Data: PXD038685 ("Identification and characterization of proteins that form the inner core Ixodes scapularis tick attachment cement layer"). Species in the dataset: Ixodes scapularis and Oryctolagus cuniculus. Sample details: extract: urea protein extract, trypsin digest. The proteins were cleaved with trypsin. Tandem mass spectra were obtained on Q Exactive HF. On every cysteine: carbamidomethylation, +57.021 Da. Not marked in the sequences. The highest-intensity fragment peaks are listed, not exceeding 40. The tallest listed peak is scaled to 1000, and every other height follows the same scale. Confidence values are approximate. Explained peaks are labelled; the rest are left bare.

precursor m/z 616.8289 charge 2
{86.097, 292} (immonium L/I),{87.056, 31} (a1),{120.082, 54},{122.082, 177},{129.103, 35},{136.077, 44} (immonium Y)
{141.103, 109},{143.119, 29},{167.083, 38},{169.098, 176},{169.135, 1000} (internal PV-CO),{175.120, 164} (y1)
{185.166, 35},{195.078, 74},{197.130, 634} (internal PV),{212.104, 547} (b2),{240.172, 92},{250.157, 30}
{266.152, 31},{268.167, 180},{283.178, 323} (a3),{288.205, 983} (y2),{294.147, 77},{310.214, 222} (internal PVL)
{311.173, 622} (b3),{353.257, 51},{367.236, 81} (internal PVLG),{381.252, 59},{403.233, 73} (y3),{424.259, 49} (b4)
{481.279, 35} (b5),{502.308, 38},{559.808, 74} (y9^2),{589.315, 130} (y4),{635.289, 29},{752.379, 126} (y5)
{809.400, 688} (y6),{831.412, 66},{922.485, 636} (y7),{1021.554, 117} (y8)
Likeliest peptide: [Carbamyl]-APVLGYWDIR
Confidence: very likely
Could also be: none found
Chemical formula: C58H85N15O15; Monoisotopic mass: 1231.6350 Da; Precursor error: +6.7 ppm; Explained intensity: 83%; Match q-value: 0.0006; Residues whose order the peaks leave open: none